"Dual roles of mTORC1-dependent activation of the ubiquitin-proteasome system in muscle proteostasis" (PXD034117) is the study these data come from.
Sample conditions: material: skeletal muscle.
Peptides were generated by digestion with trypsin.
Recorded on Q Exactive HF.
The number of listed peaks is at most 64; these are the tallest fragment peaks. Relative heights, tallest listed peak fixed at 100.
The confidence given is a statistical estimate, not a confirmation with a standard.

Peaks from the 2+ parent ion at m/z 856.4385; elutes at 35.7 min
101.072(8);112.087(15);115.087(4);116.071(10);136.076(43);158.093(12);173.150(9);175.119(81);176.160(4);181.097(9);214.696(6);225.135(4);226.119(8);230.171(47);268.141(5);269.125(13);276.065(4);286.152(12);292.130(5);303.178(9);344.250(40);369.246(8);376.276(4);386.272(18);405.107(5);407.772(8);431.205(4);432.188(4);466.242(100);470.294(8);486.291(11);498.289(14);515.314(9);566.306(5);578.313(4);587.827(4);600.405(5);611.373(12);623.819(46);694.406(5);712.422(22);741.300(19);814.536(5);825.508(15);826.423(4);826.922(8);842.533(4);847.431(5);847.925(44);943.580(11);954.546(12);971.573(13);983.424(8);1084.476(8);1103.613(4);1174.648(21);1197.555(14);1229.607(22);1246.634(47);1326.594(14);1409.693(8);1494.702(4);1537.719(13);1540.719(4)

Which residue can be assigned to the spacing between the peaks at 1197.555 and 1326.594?
Measured gap 129.039 versus residue mass 129.043: a match to glutamate (E).

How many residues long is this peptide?
Length: 11 residues.

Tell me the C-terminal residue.
Arginine (R).

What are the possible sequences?
[TMT6plex]-RELTLEC[Carbamidomethyl]DYQR
Certainty: 99%
Not ruled out: n/a

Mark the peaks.
175.119 y1; 303.178 y2; 466.242 y3; 741.300 y5; 983.424 y7; 1084.476 y8; 1197.555 y9; 1326.594 y10; 386.272 b1; 515.314 b2; 842.533 b5; 971.573 b6; 486.291 b6++; 566.306 b7++; 1246.634 b8; 623.819 b8++; 1409.693 b9; 158.093 y1-NH3; 286.152 y2-NH3; 498.289 b2-NH3; 611.373 b3-NH3; 712.422 b4-NH3; 825.508 b5-NH3; 954.546 b6-NH3; 1229.607 b8-NH3; 600.405 a3; 814.536 a5; 943.580 a6; 847.431 p-H2O++; 847.925 p-NH3++; 276.065 C[Carbamidomethyl]D internal; 292.130 YQ internal; 405.107 EC[Carbamidomethyl]D internal; 101.072 immonium Q; 112.087 immonium R-NH3; 136.076 immonium Y; 230.171 cleaved tag

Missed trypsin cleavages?
Cleavage was missed after R1, for a total of 1.

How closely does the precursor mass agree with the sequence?
The m/z calculates to 856.4354, so the error is +3.6 ppm.